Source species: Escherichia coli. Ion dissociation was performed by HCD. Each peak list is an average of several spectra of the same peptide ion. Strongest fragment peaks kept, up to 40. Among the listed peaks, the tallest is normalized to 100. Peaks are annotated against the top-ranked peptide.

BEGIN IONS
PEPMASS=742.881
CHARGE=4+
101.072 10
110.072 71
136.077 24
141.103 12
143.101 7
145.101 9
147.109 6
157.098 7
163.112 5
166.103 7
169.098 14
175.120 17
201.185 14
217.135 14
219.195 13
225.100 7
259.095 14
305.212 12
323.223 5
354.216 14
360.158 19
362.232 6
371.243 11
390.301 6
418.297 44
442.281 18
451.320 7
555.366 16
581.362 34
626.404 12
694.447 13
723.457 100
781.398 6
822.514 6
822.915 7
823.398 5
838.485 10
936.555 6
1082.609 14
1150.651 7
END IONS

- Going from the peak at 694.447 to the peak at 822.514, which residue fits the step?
  The residue mass of glutamine (Q) is 128.059, which matches the gap of 128.067.

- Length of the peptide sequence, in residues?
  23 residues long.

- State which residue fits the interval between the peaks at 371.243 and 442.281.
  A gap of 71.038 fits alanine (A), residue mass 71.037.

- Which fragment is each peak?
  101.072	imm(Q)
110.072	imm(H)
136.077	imm(Y)
141.103	int. PA-CO
169.098	int. PA
175.120	y1
225.100	int. HS
305.212	cleaved tag
354.216	y3-NH3
360.158	int. PFD
362.232	y7++
371.243	y3
390.301	a1
418.297	b1
442.281	y4
555.366	y5
581.362	b2
626.404	y6
694.447	b3
723.457	y7
781.398	b10++
822.514	b4
822.915	b11-H2O++
838.485	y8
936.555	b5
1082.609	y10
1150.651	b7

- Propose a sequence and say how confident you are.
  [iTRAQ8plex]-IYIQNVDHC[Carbamidomethyl]NTHSPFDPAIAPVR [0.99]

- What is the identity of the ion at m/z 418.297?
  That's b1 at m/z 418.297, in other words the first residue (I), charge 1+.

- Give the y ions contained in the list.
  y1, y3, y4, y5, y6, y7, y8 and y10.